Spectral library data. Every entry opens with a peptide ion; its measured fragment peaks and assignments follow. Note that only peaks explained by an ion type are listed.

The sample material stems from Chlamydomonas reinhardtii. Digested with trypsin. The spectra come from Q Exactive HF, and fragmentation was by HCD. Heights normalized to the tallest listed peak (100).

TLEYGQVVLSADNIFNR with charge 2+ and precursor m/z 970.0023
187.144 : 100 [a2] / 215.139 : 61 [b2] / 663.356 : 55 [y5] / 1148.605 : 51 [y10] / 175.119 : 38 [y1] / 1049.539 : 36 [y9] / 936.454 : 33 [y8] / 136.076 : 32 [immonium Y] / 349.150 : 28 [internal YGQ] / 186.087 : 27 [internal GQ]
344.181 : 25 [b3] / 1247.671 : 19 [y11] / 1432.750 : 18 [y13] / 228.134 : 14 [internal QV] / 243.134 : 14 [internal LE] / 646.332 : 12 [y5-17] / 158.092 : 11 [y1-17] / 200.140 : 10 [internal QV-28] / 265.117 : 10 [internal EY-28] / 436.229 : 10 [y3]
272.134 : 10 [y2-17] / 183.113 : 10 [internal LS-18] / 849.422 : 10 [y7] / 285.157 : 10 [internal GQV] / 388.146 : 10 [internal SADN] / 197.128 : 10 [b2-18] / 275.102 : 10 [internal EY-18] / 221.091 : 9 [internal YG] / 326.171 : 9 [b3-18] / 201.124 : 9 [internal LS]
187.071 : 9 [internal AD] / 419.200 : 7 [y3-17] / 199.143 : 7 [internal VV] / 1375.726 : 7 [y12] / 261.160 : 7 [internal IF] / 448.221 : 7 [internal YGQV] / 230.076 : 6 [internal DN] / 1595.805 : 6 [y14] / 293.113 : 6 [internal EY] / 159.076 : 6 [internal SA]
674.309 : 6 [b6-18] / 289.160 : 6 [y2] / 778.382 : 6 [y6] / 301.115 : 6 [internal ADN]
ID confidence: 0.99

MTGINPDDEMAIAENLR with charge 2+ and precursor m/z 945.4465
1373.638 : 100 [y12] / 272.106 : 79 [b3-18] / 175.119 : 44 [y1] / 233.095 : 42 [b2] / 143.118 : 42 [internal GI-28] / 1046.530 : 39 [y9] / 1161.558 : 37 [y10] / 602.327 : 37 [y5] / 290.117 : 36 [b3] / 786.446 : 35 [y7]
1487.678 : 33 [y13] / 917.486 : 32 [y8] / 215.085 : 31 [b2-18] / 328.114 : 27 [internal PDD] / 402.246 : 27 [y3] / 205.101 : 26 [a2] / 375.207 : 25 [a4] / 715.408 : 25 [y6] / 1276.585 : 19 [y11] / 659.235 : 14 [internal PDDEMA]
171.113 : 14 [internal GI] / 457.158 : 13 [internal PDDE] / 228.134 : 11 [internal IN] / 385.220 : 11 [y3-17] / 213.087 : 11 [internal PD] / 531.289 : 11 [y4] / 1470.638 : 10 [b14-18] / 285.156 : 9 [internal GIN] / 288.204 : 9 [y2] / 256.166 : 8 [internal AIA]
1028.526 : 7 [y9-18] / 1356.611 : 7 [y12-17] / 159.076 : 7 [internal TG] / 212.103 : 7 [internal NP] / 158.093 : 7 [y1-17] / 1259.563 : 7 [y11-17] / 386.206 : 6 [internal TGIN] / 588.198 : 6 [internal PDDEM] / 271.177 : 6 [y2-17] / 403.202 : 6 [b4]
315.130 : 6 [internal AEN] / 201.087 : 5 [internal AE] / 376.118 : 5 [internal DEM] / 1355.615 : 5 [y12-18]
ID confidence: 0.99

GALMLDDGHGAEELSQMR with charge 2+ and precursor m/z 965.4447
242.150 : 100 [b3] / 1020.479 : 58 [y9] / 175.119 : 42 [y1] / 1214.559 : 35 [y11] / 634.333 : 29 [y5] / 217.137 : 23 [internal LM-28] / 763.380 : 16 [y6] / 892.414 : 15 [y7] / 1444.620 : 14 [y13] / 245.133 : 14 [internal LM]
434.216 : 12 [y3] / 201.123 : 12 [internal LS] / 195.087 : 11 [internal GH]
ID confidence: 0.99

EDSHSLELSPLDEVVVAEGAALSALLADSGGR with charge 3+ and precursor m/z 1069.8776
376.194 : 100 [y4] / 326.171 : 55 [internal PLD] / 946.491 : 42 [y10] / 998.441 : 41 [b9] / 1258.673 : 39 [y14] / 859.468 : 32 [y9] / 1059.577 : 32 [y11] / 1130.623 : 26 [y12] / 1458.766 : 25 [y16] / 788.437 : 24 [y8]
491.224 : 23 [y5] / 911.417 : 23 [b8] / 562.262 : 23 [y6] / 675.343 : 22 [y7] / 798.333 : 20 [b7] / 726.833 : 19 [b13^2] / 245.078 : 18 [b2] / 554.286 : 18 [internal PLDEV] / 413.204 : 17 [internal SPLD] / 1452.658 : 17 [b13]
776.370 : 16 [b14^2] / 1388.731 : 15 [y15 isotope] / 1387.725 : 14 [y15] / 258.109 : 13 [internal AEG] / 651.274 : 13 [b6-18] / 1208.601 : 11 [b11] / 1201.673 : 11 [y13] / 289.164 : 11 [y3] / 662.313 : 11 [b12^2] / 1557.828 : 11 [y17]
717.836 : 10 [b13-18^2] / 300.156 : 9 [internal VAE]
ID confidence: 0.99